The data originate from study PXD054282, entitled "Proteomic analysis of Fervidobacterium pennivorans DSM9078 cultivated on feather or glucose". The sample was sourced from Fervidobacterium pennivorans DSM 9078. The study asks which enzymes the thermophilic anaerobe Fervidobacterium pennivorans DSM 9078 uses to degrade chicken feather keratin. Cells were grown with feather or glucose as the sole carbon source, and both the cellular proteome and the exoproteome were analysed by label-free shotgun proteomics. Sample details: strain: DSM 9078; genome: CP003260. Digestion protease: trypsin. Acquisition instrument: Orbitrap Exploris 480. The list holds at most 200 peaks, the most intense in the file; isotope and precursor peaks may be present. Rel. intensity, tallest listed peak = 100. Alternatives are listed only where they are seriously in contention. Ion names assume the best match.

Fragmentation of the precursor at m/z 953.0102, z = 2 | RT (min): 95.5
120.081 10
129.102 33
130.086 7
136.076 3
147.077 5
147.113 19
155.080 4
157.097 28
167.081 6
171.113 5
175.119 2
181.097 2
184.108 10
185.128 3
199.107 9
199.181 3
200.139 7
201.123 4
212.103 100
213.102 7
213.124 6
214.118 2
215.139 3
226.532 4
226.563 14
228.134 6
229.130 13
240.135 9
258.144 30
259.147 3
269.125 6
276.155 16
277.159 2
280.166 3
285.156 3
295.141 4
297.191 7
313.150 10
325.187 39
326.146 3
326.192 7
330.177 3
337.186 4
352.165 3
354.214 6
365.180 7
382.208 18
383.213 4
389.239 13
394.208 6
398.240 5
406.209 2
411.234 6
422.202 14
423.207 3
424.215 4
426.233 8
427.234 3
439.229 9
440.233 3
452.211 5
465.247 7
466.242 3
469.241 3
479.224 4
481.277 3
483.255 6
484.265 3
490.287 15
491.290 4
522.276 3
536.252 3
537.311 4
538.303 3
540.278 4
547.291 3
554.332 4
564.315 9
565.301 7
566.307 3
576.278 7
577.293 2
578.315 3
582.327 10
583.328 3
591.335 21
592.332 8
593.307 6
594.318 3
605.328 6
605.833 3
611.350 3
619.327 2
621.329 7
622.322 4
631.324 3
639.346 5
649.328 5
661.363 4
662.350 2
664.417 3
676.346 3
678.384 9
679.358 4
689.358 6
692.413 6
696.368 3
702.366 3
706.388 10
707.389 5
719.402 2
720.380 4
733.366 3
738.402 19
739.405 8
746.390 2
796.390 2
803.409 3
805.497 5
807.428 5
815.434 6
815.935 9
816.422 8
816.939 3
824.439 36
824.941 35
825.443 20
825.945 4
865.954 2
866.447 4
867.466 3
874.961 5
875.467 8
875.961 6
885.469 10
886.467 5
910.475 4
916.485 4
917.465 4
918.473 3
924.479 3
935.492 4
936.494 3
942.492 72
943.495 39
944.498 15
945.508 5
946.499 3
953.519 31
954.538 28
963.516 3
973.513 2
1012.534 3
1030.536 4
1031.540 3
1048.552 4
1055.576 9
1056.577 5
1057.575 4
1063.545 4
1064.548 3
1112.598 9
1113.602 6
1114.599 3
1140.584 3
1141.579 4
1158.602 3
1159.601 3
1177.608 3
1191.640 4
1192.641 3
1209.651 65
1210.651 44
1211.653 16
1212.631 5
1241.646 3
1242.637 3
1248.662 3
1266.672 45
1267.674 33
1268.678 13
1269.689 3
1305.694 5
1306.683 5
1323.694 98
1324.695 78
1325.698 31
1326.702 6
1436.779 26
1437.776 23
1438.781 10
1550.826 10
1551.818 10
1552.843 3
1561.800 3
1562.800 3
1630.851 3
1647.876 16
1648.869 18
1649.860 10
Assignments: 147.113 = y1 +K, 276.155 = y2 +E, 389.239 = y3 +L, 490.287 = y4 +T, 591.335 = y5 +T, 738.402 = y6 +F, 885.469 = y7 +F, 942.492 = y8 +G, 1055.576 = y9 +I, 1112.598 = y10 +G, 1209.651 = y11 +P, 605.328 = y11(2+), 1266.672 = y12 +G, 1323.694 = y13 +G, 662.350 = y13(2+), 1436.779 = y14 +L, 1550.826 = y15 +N, 1647.876 = y16 +P, 824.439 = y16(2+), 874.961 = y17(2+) +T, 157.097 = b2 +GV, 258.144 = b3 +T, 469.241 = b5 +PN, 582.327 = b6 +L, 639.346 = b7 +G, 696.368 = b8 +G, 963.516 = b11 +PGI, 130.086 = y1-NH3, 867.466 = y7-H2O, 924.479 = y8-H2O, 1191.640 = y11-H2O, 1248.662 = y12-H2O, 1305.694 = y13-H2O, 1630.851 = y16-NH3, 815.434 = y16-H2O(2+), 815.935 = y16-NH3(2+), 865.954 = y17-H2O(2+), 866.447 = y17-NH3(2+), 240.135 = b3-H2O, 337.186 = b4-H2O, 452.211 = b5-NH3, 564.315 = b6-H2O, 565.301 = b6-NH3, 621.329 = b7-H2O, 622.322 = b7-NH3, 946.499 = b11-NH3, 129.102 = a2, 554.332 = a6, 611.350 = a7, 155.080 = int(GP), 171.113 = int(LG), 181.097 = int(TP-H2O), 184.108 = int(PN-CO), 199.107 = int(TP), 200.139 = int(NL-CO), 201.123 = int(VT), 212.103 = int(PN), 215.139 = int(TL), 228.134 = int(NL), 269.125 = int(GGPG), 285.156 = int(NLG), 295.141 = int(FF), 313.150 = int(TPN), 325.187 = int(PNL), 352.165 = int(GFF), 382.208 = int(PNLG), 426.233 = int(TPNL), 439.229 = int(PNLGG), 465.247 = int(IGFF), 619.327 = int(PGIGFF), 120.081 = immonium F, 259.147 = b3 M+1, 277.159 = y2 M+1, 326.192 = int(PNL) M+1, 383.213 = int(PNLG) M+1, 427.234 = int(TPNL) M+1, 440.233 = int(PNLGG) M+1, 491.290 = y4 M+1, 566.307 = b6-NH3 M+1, 583.328 = b6 M+1, 592.332 = y5 M+1, 605.833 = y11(2+) M+1, 739.405 = y6 M+1, 824.941 = y16(2+) M+1, 825.443 = y16(2+) M+2, 825.945 = y16(2+) M+3, 875.467 = y17(2+) M+1, 875.961 = y17(2+) M+2, 886.467 = y7 M+1, 943.495 = y8 M+1, 944.498 = y8 M+2, 945.508 = y8 M+3, 1056.577 = y9 M+1, 1057.575 = y9 M+2, 1113.602 = y10 M+1, 1114.599 = y10 M+2, 1192.641 = y11-H2O M+1, 1210.651 = y11 M+1, 1211.653 = y11 M+2, 1267.674 = y12 M+1, 1268.678 = y12 M+2, 1269.689 = y12 M+3, 1324.695 = y13 M+1, 1325.698 = y13 M+2, 1326.702 = y13 M+3, 1437.776 = y14 M+1, 1438.781 = y14 M+2, 1551.818 = y15 M+1, 1648.869 = y16 M+1, 1649.860 = y16 M+2
Plausible peptides:
  GVTPNLGGPGIGFFTTLEK, 0.99
Modifications: none
Molecular formula: C88H137N21O26
Error: +0.8 ppm
Matched intensity: 77%
Backbone bonds with an ion: 17 of 18
From protein: Probable glycine dehydrogenase (decarboxylating) subunit 1 (gcvPA, H9UCE7)
Precursor neutral mass: 1904.006 Da
Residues whose order the peaks leave open: G1-V2